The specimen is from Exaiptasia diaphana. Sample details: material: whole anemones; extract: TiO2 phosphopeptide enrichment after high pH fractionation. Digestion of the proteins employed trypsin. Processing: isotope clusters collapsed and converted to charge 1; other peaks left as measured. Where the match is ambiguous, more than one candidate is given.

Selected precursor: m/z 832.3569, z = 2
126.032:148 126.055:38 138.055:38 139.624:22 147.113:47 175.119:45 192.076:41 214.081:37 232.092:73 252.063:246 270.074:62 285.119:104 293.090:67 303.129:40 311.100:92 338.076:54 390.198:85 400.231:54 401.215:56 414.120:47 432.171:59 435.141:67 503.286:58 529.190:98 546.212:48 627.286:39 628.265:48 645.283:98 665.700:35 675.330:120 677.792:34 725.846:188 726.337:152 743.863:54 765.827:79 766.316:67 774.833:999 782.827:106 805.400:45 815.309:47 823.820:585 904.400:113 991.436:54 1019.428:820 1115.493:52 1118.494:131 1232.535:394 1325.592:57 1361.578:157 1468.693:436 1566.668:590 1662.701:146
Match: SGSAENVDNDGDLNEK
Match confidence: 99%
Mods: none; Molecular formula: C64H102N20O32; Calculated mass: 1662.6969 Da; Error: +1.4 ppm; Share of listed intensity explained: 34%; Backbone bonds with an ion: 10 of 15; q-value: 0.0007; From protein: GB1/RHD3-type G domain-containing protein (A0A913WUE1); Organism: Exaiptasia diaphana; Measured neutral mass: 1662.699 Da; Order not shown by the fragments: S1-S3, N9-D10, G11-D12, N14-E15
Fragment ions: 147.113 = y1, 214.081 = b3-H2O, 232.092 = b3, 285.119 = b4-H2O, 303.129 = b4, 390.198 = y3, 432.171 = b5, 503.286 = y4, 529.190 = b6-NH3, 546.212 = b6, 645.283 = b7, 675.330 = y6, 904.400 = y8, 1019.428 = y9, 1118.494 = y10, 1232.535 = y11, 1361.578 = y12